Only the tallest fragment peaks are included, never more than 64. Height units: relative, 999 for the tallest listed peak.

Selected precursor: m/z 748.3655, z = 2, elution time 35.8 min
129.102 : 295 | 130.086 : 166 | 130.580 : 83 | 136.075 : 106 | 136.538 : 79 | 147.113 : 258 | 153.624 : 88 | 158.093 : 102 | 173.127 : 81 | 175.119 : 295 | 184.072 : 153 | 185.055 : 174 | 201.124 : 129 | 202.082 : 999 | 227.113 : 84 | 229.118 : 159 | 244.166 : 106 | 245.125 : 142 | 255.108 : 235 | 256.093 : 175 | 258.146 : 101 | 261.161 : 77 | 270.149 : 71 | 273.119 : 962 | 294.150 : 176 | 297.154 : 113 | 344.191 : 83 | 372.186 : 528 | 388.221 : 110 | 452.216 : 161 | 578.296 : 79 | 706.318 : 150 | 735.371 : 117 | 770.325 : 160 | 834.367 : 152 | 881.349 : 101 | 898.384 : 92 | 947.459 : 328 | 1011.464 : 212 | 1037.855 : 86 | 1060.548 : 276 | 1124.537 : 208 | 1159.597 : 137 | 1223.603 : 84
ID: NSAVILQC[+57.0215]SASAM[+15.9949]K
Est. probability: 99%
Alternative assignments: none
Elemental formula: C60H106N18O22S2
Calculated mass: 1494.7170 Da
Precursor error: -0.4 ppm
Intensity explained: 75%
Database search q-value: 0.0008
Measured neutral mass: 1494.716 Da
Peak identities:
- y(1)-H2O+, 129.10
- y(1)-NH3+, 130.09
- y(1)+, 147.11
- b(2)-H2O+, 184.07
- b(2)-NH3+, 185.06
- b(2)+, 202.08
- a(3)+, 245.13
- b(3)-H2O+, 255.11
- b(3)-NH3+, 256.09
- internal-SAV, 258.15
- b(3)+, 273.12
- y(2)+, 294.15
- a(4)+, 344.19
- b(4)+, 372.19
- y(4)-CH4SO+, 388.22
- y(4)+, 452.22
- y(7)-CH4SO+, 706.32
- y(7)+, 770.33
- y(8)-NH3+, 881.35
- y(8)+, 898.38
- y(9)-CH4SO+, 947.46
- y(9)+, 1011.46
- y(10)-CH4SO+, 1060.55
- y(10)+, 1124.54
- y(11)+, 1223.60

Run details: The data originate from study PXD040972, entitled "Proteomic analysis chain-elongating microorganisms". Experimental condition: organism: Clostridium kluyveri-dominated enrichment culture; material: cell pellet; medium: mineral medium. For digestion, trypsin was used. The spectra come from Q Exactive, and fragmentation was by HCD.